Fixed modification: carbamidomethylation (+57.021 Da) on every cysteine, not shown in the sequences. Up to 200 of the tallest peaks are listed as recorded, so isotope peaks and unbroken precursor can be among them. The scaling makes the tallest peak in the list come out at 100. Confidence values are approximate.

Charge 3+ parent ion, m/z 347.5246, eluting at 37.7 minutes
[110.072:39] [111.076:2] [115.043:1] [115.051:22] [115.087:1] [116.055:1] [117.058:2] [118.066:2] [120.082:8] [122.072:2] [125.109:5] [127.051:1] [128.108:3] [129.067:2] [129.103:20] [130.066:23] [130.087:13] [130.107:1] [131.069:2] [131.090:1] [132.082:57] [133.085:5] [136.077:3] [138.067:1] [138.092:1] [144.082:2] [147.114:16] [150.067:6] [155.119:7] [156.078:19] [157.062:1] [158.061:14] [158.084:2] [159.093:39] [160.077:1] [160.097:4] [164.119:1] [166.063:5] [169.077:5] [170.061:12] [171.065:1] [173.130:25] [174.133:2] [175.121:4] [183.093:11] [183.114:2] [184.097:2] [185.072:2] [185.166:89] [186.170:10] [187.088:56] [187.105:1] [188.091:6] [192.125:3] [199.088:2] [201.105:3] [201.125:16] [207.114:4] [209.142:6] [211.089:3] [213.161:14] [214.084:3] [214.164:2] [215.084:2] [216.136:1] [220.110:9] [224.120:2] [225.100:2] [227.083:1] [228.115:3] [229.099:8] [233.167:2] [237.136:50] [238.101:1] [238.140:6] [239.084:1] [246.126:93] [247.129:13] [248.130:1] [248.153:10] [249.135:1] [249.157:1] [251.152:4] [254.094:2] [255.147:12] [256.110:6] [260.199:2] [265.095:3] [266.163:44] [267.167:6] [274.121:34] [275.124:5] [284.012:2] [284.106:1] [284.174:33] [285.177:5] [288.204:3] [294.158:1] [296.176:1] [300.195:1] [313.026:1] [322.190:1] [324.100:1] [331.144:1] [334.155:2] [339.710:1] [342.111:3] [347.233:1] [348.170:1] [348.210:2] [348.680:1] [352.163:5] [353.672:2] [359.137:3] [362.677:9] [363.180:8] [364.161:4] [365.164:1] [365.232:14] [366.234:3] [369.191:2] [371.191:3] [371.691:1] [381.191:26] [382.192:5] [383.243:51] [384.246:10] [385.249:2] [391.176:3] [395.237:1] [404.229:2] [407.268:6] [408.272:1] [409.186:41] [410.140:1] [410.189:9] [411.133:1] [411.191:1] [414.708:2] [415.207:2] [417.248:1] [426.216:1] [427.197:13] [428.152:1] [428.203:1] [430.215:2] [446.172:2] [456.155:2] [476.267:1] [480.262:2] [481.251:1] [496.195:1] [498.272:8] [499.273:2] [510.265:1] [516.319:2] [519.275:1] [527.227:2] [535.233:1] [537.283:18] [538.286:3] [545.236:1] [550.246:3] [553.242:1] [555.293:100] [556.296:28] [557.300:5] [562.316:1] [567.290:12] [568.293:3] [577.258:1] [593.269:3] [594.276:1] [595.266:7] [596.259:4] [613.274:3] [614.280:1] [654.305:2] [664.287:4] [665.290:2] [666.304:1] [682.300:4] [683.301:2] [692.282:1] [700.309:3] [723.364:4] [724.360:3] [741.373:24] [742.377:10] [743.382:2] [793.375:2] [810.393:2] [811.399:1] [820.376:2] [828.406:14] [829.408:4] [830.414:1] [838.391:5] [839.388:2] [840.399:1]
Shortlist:
* VLSWGDVHK, confident
Modifications: none
Formula: C48H73N13O13
From protein: Follistatin-related protein 4 (FSTL4, Q6MZW2)
Residues: 558-566
Species: Homo sapiens
Measured neutral mass: 1039.552 Da
Residues whose order the peaks leave open: V1-L2
Peak annotations:
mz,ion
555.293,y5
185.166,a2
383.243,y3
266.163,y2-H2O
409.186,internal GDVH
110.072,imm(H)
159.093,imm(W)
284.174,y2
556.296,y5 isotope
741.373,y6
129.103,y1-H2O
537.283,y5-H2O
147.114,y1
365.232,y3-H2O
828.406,y7
213.161,b2
130.087,y1-NH3
384.246,y3 isotope
186.170,a2 isotope
742.377,y6 isotope
362.677,y6-NH3^2+
410.189,internal GDVH isotope
363.180,y6-NH3^2+ isotope
498.272,y4
267.167,y2-H2O isotope
285.177,y2 isotope
557.300,y5 2nd isotope
352.163,internal DVH
829.408,y7 isotope
160.097,imm(W) isotope
723.364,y6-H2O
538.286,y5-H2O isotope
359.137,internal WGD
371.191,y6^2+
366.234,y3-H2O isotope
192.125,y3^2+
480.262,y4-H2O
111.076,imm(H) isotope
214.164,b2 isotope
743.382,y6 2nd isotope
446.172,internal SWGD
810.393,y7-H2O
499.273,y4 isotope
385.249,y3 2nd isotope
415.207,y7^2+ isotope
414.708,y7^2+
130.107,y1-H2O isotope
331.144,internal SWG
830.414,y7 2nd isotope
371.691,y6^2+ isotope
300.195,b3
811.399,y7-H2O isotope
131.090,y1-NH3 isotope
411.191,internal GDVH 2nd isotope

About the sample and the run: The biological source of the sample is Homo sapiens. The technique used to fragment the peptides was HCD.